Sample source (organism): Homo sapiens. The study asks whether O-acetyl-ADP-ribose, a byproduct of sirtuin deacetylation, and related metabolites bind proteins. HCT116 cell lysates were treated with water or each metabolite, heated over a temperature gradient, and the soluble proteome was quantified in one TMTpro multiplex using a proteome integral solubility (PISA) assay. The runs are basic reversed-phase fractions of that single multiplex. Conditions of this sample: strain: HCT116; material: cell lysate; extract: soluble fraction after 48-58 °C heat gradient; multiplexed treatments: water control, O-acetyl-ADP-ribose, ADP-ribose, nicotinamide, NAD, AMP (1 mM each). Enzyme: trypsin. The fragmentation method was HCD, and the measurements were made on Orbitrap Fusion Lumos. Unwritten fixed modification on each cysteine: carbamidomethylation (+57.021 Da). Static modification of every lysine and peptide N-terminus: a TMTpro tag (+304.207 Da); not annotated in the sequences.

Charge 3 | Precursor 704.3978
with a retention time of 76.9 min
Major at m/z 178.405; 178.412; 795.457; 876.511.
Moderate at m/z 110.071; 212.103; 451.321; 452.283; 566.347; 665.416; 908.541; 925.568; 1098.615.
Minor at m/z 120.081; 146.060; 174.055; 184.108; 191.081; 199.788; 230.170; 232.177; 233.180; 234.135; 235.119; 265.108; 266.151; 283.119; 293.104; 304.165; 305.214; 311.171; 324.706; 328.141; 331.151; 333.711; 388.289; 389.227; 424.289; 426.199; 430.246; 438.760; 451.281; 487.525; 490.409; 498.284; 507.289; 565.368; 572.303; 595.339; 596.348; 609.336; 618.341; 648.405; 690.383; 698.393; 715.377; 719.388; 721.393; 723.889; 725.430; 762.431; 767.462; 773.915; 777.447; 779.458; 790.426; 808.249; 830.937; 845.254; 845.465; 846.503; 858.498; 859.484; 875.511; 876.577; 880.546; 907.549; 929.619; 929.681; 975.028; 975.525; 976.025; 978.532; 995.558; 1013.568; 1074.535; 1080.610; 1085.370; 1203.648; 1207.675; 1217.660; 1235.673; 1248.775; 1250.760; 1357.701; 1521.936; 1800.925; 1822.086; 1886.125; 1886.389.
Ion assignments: 451.32 is y1+ +K, 566.35 is y2+ +D, 665.42 is y3+ +V, 779.46 is y4+ +N, 876.51 is y5+ +P, 438.76 is y5++, 1013.57 is y6+ +H, 507.29 is y6++, 1203.65 is y7+ +W(kyn), 773.92 is y10++ +TEI, 452.28 is b1+ +F, 565.37 is b2+ +I, 795.46 is b4+ +TE, 908.54 is b5+ +I, 1098.62 is b6+ +W(kyn), 1235.67 is b7+ +H, 618.34 is b7++, 723.89 is b9++ +PN, 830.94 is b11++ +VD, 762.43 is y4-NH3+, 858.50 is y5-H2O+, 859.48 is y5-NH3+, 430.25 is y5-NH3++, 995.56 is y6-H2O+, 498.28 is y6-H2O++, 648.41 is b3-H2O+, 777.45 is b4-H2O+, 1080.61 is b6-H2O+, 1217.66 is b7-H2O+, 609.34 is b7-H2O++, 715.38 is b9-NH3++, 424.29 is a1+, 767.46 is a4+, 880.55 is a5+, 1207.68 is a7+, 698.39 is parent-H2O+++, 184.11 is internal PN-CO, 212.10 is internal PN, 235.12 is internal HP, 304.17 is internal IW(kyn), 311.17 is internal PNV, 328.14 is internal W(kyn)H, 426.20 is internal PNVD, 110.07 is imm. H, 120.08 is imm. F, 305.21 is whole tag
Peptide: FITEIW(kyn)HPNVDK (prob. 90%)
Elemental formula: C86[13C]14H153N19[15N]4O26 | Calculated monoisotopic mass: 2110.1708 Da | Mass error: +0.4 ppm | Explained intensity: 62% | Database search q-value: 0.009 | From protein: Ubiquitin-conjugating enzyme E2 G1 (UBE2G1, P62253) | Protein's organism: Homo sapiens | Neutral mass: 2110.172 Da | Stretches of unproven order: T3-E4